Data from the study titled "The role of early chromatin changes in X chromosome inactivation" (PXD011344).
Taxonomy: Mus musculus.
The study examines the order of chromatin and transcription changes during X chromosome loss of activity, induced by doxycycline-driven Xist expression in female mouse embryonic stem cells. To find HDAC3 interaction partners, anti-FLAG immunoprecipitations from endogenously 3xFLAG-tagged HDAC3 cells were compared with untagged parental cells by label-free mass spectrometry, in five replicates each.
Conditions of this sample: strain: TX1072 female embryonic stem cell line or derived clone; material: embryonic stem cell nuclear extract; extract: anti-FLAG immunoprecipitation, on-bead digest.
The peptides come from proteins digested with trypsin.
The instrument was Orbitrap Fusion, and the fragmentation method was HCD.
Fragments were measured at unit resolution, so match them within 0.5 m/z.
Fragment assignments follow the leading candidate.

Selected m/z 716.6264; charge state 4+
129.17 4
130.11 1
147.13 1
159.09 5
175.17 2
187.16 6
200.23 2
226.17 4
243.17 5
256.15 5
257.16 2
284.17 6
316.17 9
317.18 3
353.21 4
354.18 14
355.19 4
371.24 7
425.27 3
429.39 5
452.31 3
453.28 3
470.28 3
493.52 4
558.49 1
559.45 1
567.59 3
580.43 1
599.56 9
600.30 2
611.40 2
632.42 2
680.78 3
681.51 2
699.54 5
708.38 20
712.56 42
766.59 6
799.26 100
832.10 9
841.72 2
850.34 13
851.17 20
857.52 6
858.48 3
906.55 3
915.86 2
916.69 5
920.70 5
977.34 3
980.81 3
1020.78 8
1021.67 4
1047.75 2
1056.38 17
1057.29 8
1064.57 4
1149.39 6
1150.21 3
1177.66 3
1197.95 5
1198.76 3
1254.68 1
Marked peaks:
| m/z | ion |
|---|---|
| 175.17 | y1+ +R |
| 187.16 | y3++ +PT |
| 632.42 | y6+ +TSA |
| 857.52 | y8+ +PQ |
| 429.39 | y8++ |
| 493.52 | y9++ +K |
| 920.70 | y17++ |
| 977.34 | y18++ +I |
| 1020.78 | y19++ +S |
| 1056.38 | y20++ +A |
| 1149.39 | y21++ +W |
| 1197.95 | y22++ +P |
| 832.10 | y23+++ +V |
| 243.17 | b2+ +QN |
| 371.24 | b3+ +Q |
| 470.28 | b4+ +V |
| 226.17 | b2-NH3+ |
| 353.21 | b3-H2O+ |
| 354.18 | b3-NH3+ |
| 452.31 | b4-H2O+ |
| 453.28 | b4-NH3+ |
| 712.56 | precursor-H2O++++ |
| 159.09 | immonium W |
| 858.48 | y8+ isotope |
Likeliest peptide: QNQVPWASISLRPTQGDKPQTSAPTR
Chance of being right: 0.99
PTMs: none | Calculated mass: 2862.4737 Da | Mass error: +1.0 ppm | Explained intensity: 38% | Backbone bonds with an ion: 13 of 25 | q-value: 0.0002 | From protein: TRIO and F-actin-binding protein (Triobp, Q99KW3) | Location: 602-627 | Species: Mus musculus | Neutral mass: 2862.476 Da | Order taken from the database: Q1-N2, S10-D17, P19-Q20, T21-A23, P24-T25